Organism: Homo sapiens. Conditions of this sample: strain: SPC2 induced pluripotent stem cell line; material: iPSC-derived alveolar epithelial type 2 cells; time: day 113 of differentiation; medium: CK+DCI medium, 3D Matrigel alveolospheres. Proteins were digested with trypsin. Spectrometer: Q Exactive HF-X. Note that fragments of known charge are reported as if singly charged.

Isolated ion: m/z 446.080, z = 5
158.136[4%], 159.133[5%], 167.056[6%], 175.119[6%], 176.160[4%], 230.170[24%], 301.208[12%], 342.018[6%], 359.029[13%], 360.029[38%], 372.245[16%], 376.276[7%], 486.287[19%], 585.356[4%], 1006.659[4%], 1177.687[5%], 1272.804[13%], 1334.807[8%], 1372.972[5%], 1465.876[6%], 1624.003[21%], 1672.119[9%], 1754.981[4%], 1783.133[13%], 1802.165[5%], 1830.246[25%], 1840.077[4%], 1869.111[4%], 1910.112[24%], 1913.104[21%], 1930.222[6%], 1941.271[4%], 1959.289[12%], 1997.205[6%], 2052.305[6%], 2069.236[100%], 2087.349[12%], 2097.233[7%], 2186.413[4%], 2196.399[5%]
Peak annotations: none
Top hit: unassigned